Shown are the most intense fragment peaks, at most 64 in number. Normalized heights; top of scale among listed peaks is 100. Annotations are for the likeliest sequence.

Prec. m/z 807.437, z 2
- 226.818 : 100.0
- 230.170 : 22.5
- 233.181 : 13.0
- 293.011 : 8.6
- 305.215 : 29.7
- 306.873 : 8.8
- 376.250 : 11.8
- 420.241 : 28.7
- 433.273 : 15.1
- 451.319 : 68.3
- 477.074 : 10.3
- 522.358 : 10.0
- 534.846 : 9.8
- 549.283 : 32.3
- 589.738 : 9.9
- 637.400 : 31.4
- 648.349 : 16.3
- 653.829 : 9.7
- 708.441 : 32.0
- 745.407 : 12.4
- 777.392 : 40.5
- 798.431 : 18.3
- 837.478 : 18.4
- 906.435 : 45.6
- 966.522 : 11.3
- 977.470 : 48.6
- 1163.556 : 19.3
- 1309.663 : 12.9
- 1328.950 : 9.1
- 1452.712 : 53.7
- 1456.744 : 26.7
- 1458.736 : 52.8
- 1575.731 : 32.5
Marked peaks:
  451.319 y1 +K[TMTpro]
  637.400 y2 +W
  708.441 y3 +A
  837.478 y4 +E
  966.522 y5 +E
  420.241 b1 +[TMTpro]-D
  549.283 b2 +E
  648.349 b3 +V
  777.392 b4 +E
  906.435 b5 +E
  977.470 b6 +A
  1163.556 b7 +W
  798.431 parent-H2O++
  305.215 cleaved tag
Leading candidate: [TMTpro]-DEVEEAWK[TMTpro] - confident, 99%
Modified residues: a TMTpro tag on the N-terminus and a TMTpro tag on K8
Elemental formula: C60[13C]14H114N12[15N]4O23
Calculated monoisotopic mass: 1612.8594 Da
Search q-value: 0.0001
Observed mass: 1612.859 Da

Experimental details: Cleaved with trypsin. What were the spectra measured on? Orbitrap Fusion Lumos.